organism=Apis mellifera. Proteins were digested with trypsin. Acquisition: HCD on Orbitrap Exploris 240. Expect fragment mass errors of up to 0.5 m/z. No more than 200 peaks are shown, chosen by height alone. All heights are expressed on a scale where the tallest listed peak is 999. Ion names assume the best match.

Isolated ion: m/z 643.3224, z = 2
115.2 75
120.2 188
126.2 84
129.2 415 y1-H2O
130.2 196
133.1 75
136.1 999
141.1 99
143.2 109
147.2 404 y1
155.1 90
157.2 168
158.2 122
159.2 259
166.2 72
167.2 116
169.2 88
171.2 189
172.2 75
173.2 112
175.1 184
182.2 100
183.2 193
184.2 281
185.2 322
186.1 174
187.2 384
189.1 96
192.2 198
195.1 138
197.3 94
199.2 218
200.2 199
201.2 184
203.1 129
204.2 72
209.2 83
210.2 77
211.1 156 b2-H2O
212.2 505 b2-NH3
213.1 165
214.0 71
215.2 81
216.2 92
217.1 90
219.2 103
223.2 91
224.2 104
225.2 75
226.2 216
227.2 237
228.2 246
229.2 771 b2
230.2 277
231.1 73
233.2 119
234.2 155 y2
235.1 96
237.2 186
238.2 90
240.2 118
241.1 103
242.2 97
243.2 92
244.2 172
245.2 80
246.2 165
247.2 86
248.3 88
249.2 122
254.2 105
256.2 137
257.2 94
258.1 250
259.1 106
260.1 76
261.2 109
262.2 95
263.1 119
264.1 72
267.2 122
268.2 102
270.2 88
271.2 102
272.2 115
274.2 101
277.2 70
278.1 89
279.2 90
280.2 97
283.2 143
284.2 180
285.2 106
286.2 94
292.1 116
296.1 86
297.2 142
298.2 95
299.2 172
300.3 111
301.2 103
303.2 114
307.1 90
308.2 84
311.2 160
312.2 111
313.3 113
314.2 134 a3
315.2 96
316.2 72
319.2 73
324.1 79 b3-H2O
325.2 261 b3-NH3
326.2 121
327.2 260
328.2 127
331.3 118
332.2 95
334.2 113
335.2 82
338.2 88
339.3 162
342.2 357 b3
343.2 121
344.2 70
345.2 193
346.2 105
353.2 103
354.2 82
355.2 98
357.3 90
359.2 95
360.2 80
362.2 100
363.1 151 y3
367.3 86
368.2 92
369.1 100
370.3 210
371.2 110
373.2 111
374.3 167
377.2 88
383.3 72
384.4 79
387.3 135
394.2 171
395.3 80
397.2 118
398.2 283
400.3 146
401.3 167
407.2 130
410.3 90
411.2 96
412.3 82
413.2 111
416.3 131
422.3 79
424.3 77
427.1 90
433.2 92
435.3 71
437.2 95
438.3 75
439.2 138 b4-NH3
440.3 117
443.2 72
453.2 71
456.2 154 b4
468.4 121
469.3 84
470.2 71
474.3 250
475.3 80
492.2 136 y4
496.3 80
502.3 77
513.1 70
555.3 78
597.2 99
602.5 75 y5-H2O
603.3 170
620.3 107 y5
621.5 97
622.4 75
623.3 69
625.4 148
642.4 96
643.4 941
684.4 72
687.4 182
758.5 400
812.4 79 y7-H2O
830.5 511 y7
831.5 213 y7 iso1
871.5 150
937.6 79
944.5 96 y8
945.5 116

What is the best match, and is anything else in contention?
NNLNPIQEESK (confidence 99%)

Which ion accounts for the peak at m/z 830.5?
Peak m/z 830.5 -> y7: the last 7 residues (PIQEESK), charge 1+.

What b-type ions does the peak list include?
b2, b3 and b4.